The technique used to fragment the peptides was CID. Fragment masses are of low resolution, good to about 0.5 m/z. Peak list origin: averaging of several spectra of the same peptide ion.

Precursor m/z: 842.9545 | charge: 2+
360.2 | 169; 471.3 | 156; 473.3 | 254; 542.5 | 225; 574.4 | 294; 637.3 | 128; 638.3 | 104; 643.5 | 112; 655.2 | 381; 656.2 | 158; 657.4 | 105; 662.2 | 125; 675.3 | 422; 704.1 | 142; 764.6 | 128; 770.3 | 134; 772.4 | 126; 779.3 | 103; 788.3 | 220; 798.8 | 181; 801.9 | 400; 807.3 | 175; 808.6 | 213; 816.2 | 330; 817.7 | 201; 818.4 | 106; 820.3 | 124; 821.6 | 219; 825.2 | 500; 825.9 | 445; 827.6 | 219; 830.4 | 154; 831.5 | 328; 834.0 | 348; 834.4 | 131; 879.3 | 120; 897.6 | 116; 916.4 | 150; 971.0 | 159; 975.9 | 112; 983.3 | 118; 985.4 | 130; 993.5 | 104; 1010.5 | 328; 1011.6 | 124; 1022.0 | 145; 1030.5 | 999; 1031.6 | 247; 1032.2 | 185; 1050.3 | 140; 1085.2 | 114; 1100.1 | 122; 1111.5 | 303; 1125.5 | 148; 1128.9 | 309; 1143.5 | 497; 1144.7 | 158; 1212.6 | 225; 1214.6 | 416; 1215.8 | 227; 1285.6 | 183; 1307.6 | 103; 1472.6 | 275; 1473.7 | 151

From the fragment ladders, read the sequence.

A precursor at m/z 842.9545 with charge 2+ means a neutral mass of 1683.894 Da.

y ladder from the C-terminus, baseline water + proton = 19.018:
y? 360.2: +341.2 = an unread stretch
y? 473.3: +113.1 = L/I
y? 574.4: +101.1 = T
y? 675.3: +100.9 = T
y? 788.3: +113.0 = L/I
y? 916.4: +128.1 = K/Q
y? 1030.5: +114.1 = N
y? 1143.5: +113.0 = L/I
y? 1214.6: +71.1 = A
y? 1285.6: +71.0 = A
From the end of the y ladder to the whole peptide (MH+): 399.3 = an unread stretch

The b series goes from the N-terminus, and its starting value is a proton (1.007):
b? 471.3: +470.3 = an unread stretch
b? 655.2: +183.9 = a gap that could be A + L/I, or P + S
b? 897.6: +242.4 = a gap that could be E + L/I, or K/Q + N
b? 1010.5: +112.9 = L/I
b? 1111.5: +101.0 = T
b? 1212.6: +101.1 = T
b? 1472.6: +260.0 = a gap that could be E + M, or F + L/I, or L/I + M(+15.99), or P + Y
Last b -> MH+ - H2O (whole peptide): 194.3 = a gap that could be G + H, or P + P

b 1472.6 plus y 360.2 differs from the neutral mass plus two protons by 146.9 = F

Together the steps give <399.3>AALN(K/Q)LTTLF<194.3>, with each open stretch written as its mass. Leu and Ile weigh the same, so both are written L.

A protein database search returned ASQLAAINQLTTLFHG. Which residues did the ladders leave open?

ASQL accounts for the 399.3 gap (calc. 399.212).
HG accounts for the 194.3 gap (calc. 194.080).
Total: 1683.894 Da calculated, 1683.894 Da from the precursor.

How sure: almost certain
Peak annotations: y3 = 360.2, b5 = 471.3, y4 = 473.3, y5 = 574.4, b7-H2O = 637.3, y12++ = 643.5, b7 = 655.2, b7 isotope = 656.2, y6 = 675.3, y7-H2O = 770.3, y7 = 788.3, y15++ = 807.3, precursor-H2O++ = 834.0, b9-H2O = 879.3, b9 = 897.6, y8 = 916.4, b10-NH3 = 993.5, b10 = 1010.5, b10 isotope = 1011.6, y9 = 1030.5, y9 isotope = 1031.6, b11 = 1111.5, y10-H2O = 1125.5, y10 = 1143.5, y10 isotope = 1144.7, b12 = 1212.6, y11 = 1214.6, y12 = 1285.6, b13-H2O = 1307.6, b14 = 1472.6, b14 isotope = 1473.7